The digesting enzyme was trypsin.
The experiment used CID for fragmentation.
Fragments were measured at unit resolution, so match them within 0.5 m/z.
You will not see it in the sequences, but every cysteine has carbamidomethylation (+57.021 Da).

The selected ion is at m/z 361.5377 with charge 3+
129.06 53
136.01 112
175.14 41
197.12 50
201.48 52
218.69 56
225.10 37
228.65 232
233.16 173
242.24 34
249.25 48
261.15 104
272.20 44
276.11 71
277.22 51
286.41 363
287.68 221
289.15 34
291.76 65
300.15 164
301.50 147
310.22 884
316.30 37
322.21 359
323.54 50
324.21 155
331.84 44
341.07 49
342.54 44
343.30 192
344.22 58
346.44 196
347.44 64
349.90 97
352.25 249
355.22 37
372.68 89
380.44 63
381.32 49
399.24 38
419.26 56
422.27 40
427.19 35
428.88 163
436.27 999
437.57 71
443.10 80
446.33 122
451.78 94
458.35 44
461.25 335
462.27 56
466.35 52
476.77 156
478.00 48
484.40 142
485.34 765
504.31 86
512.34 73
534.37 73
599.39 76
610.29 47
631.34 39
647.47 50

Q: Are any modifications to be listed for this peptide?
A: No, there is none to report.

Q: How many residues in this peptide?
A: It contains 8 residues.

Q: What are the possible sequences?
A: LKEIYNFR (99%)

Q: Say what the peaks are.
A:
* 136.01 = imm. Y
* 175.14 = y1
* 242.24 = b2
* 300.15 = y4²⁺
* 322.21 = y2
* 324.21 = b5²⁺ or y7³⁺
* 343.30 = a3
* 436.27 = y3
* 484.40 = b4
* 485.34 = y7²⁺
* 599.39 = y4
* 647.47 = b5

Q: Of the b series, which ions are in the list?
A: b2, b4 and b5.

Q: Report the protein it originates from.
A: Uncharacterized protein (NWMN_0993, A0A0H3K7G2), residues 71 to 78 (not unique: other genes encoding it, 1).